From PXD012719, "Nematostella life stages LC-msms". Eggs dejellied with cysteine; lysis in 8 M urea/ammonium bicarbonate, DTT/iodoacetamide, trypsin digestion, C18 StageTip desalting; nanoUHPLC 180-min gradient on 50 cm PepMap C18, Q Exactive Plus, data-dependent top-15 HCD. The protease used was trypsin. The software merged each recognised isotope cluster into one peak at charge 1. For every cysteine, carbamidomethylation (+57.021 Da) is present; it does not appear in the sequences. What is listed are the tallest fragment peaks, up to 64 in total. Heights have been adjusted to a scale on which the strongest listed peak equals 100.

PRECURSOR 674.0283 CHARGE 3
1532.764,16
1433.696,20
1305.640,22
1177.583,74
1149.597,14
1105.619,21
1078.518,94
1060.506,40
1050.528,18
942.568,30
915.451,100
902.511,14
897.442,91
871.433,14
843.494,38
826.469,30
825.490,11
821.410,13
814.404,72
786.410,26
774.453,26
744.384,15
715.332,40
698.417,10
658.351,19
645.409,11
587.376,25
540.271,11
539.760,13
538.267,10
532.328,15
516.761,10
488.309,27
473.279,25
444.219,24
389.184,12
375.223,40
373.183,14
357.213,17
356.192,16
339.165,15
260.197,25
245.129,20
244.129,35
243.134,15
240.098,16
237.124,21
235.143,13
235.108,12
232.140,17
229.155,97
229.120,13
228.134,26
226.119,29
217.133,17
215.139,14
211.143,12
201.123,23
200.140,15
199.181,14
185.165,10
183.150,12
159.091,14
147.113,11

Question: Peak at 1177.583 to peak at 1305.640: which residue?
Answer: The step is 128.057; glutamine (Q) has residue mass 128.059 and matches it.

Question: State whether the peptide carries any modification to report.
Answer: No, none to report.

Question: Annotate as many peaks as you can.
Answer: 260.197 y2 +KL; 375.223 y3 +D; 488.309 y4 +I; 587.376 y5 +V; 843.494 y7 +QQ; 942.568 y8 +V; 1105.619 y9 +Y; 902.511 y16++; 373.183 b3 +DTR; 715.332 b7; 814.404 b8 +V; 915.451 b9 +T; 1078.518 b10 +Y; 539.760 b10++; 1177.583 b11 +V; 1305.640 b12 +Q; 1433.696 b13 +Q; 1532.764 b14 +V; 357.213 y3-H2O; 825.490 y7-H2O; 826.469 y7-NH3; 897.442 b9-H2O; 1060.506 b10-H2O; 786.410 a8; 200.140 int VQ-CO; 201.123 int VT; 228.134 int VQ; 229.120 int ID; 244.129 int DK; 356.192 int VQQ

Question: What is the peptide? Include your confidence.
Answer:
1. DTRPTSGVTYVQQVIDKL (prob. 0.99)

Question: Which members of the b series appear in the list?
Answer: b3, b7, b8, b9, b10, b11, b12, b13 and b14.